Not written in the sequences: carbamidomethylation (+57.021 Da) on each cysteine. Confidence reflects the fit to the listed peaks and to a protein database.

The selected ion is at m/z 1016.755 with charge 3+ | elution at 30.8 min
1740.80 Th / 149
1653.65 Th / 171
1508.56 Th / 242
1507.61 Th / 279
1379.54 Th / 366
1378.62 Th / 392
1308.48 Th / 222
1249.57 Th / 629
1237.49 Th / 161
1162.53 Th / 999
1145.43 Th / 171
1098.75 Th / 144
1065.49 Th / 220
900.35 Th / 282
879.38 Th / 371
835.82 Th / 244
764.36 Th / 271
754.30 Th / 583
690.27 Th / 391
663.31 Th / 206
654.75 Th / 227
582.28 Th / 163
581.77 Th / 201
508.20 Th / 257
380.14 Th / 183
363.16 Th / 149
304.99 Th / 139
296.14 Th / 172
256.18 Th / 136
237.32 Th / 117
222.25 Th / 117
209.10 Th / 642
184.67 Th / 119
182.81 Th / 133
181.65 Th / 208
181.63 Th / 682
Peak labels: y6 at 663.31 | y7 at 764.36 | y8 at 879.38 | y10 at 1065.49 | y11 at 1162.53 | y11 2+ at 581.77 | y12 at 1249.57 | y13 at 1378.62 | y16 at 1740.80 | b2 at 209.10 | b3 at 296.14 | b10 at 1145.43 | b11 at 1308.48 | b11 2+ at 654.75 | b12 at 1379.54 | b12 2+ at 690.27 | b13 at 1507.61 | b13 2+ at 754.30 | b14 2+ at 835.82 | b15 2+ at 900.35 | b14-NH3 at 1653.65 | internal YAQ at 363.16 | internal YES at 380.14 | internal QYES at 508.20
Interpretation: AHSTYSDHDMYAQYESPSVDTGAQMEK (99%)
Mods: none | Formula: C128H186N34O49S2 | Monoisotopic mass: 3047.2549 Da | Share of listed intensity explained: 77% | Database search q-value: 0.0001 | Protein: SUR7 family protein FMP45 (FMP45, Q07651) | Protein positions: 215-241 | Protein's organism: Saccharomyces cerevisiae | Neutral mass: 3047.243 Da

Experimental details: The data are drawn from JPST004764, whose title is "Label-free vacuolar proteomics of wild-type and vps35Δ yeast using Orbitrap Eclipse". Organism: Saccharomyces cerevisiae. The sample: strain: BY4741; material: isolated vacuoles; genotype: vps35 deletion; time: stationary phase. The proteins were cleaved with trypsin. Note that the data were acquired on Orbitrap Eclipse with HCD fragmentation.